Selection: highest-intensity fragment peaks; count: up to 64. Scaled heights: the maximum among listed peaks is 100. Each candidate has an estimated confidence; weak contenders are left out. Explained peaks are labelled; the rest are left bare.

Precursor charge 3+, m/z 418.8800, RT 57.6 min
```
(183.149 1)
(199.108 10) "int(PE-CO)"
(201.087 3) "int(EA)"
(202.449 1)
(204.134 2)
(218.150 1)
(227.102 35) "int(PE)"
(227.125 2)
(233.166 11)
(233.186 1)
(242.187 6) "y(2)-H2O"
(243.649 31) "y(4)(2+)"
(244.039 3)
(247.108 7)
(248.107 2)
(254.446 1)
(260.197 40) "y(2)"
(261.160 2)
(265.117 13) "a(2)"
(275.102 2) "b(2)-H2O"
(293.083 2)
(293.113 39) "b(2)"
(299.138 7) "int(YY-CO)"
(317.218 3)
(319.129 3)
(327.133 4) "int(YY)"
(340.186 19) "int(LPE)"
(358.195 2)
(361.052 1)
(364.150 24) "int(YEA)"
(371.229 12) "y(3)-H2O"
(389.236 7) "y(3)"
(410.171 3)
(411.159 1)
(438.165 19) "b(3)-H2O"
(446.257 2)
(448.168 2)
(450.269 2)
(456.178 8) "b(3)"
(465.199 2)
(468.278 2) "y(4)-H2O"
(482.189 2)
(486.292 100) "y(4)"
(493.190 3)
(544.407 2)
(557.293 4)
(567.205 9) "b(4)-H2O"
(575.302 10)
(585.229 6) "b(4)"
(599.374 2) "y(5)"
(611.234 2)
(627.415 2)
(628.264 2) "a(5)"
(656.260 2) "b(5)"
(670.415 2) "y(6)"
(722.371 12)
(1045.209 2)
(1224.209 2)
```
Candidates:
1. EYYEALPELK 0.99
Modifications: none; Formula: C59H87N11O19; Calculated monoisotopic mass: 1253.6180 Da; Precursor mass error: +0.2 ppm; Share of listed intensity explained: 80%; Bonds covered: 7 of 9; Protein match: Glycogen phosphorylase, liver form (PYGL, P06737); Species: Homo sapiens; Order not fixed by the main ion series: E1-Y2, L9-K10

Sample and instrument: Taxon: Homo sapiens. Sample conditions: material: exosomes (extracellular vesicles) from AML blasts; clinical group: acute myeloid leukemia; method: LC-MS/MS, Q Exactive. Cleaved with trypsin. For these spectra the fragmentation method was HCD.